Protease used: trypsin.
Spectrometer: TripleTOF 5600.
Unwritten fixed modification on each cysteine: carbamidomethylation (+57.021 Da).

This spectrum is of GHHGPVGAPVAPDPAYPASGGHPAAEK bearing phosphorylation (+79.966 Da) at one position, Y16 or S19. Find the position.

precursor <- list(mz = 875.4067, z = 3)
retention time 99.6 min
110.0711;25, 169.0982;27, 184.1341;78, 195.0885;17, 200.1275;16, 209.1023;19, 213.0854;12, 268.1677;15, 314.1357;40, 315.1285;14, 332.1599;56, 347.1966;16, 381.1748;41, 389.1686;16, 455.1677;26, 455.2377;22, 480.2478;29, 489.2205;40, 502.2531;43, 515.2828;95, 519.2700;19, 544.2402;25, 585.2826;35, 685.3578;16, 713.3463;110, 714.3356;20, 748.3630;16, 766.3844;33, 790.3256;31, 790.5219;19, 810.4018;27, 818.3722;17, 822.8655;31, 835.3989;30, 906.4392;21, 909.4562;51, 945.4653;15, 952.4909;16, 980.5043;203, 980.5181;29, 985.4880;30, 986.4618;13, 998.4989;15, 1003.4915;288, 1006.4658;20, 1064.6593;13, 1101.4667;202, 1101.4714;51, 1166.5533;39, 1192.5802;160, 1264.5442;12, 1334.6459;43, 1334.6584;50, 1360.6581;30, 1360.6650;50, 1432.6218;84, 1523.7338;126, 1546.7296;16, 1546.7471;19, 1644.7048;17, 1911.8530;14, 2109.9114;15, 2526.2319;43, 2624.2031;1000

Judged by y11 at 1101.4714 and b16 at 1523.7338, the fit is to S19 and not to Y16. The site of modification is S19; the peptide is GHHGPVGAPVAPDPAYPAS(+79.97)GGHPAAEK.

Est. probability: 99%
Marked peaks:
110.0711 imm. H
169.0982 int(AP)
195.0885 b2
213.0854 int(PD)
268.1677 int(APV)
314.1357 b3-H2O
332.1599 int(PAY)
347.1966 y3
381.1748 int(APDP)
389.1686 b4
455.2377 b10++
480.2478 int(PVAPD)
502.2531 y11-H3PO4++
515.2828 y5
544.2402 int(PDPAY)
585.2826 b6
713.3463 b8
748.3630 y8-H2O
766.3844 y8
810.4018 b9
822.8655 y16++
835.3989 y9-H3PO4
906.4392 y10-H3PO4
909.4562 b10
980.5043 b11
1003.4915 y11-H3PO4
1006.4658 b22-H3PO4++
1101.4714 y11
1166.5533 y12-H3PO4
1192.5802 b13
1264.5442 y12
1334.6459 y14-H3PO4
1360.6650 b15
1432.6218 y14
1523.7338 b16
1546.7296 y16-H3PO4
1644.7048 y16
1911.8530 y19
2109.9114 b22
2624.2031 precursor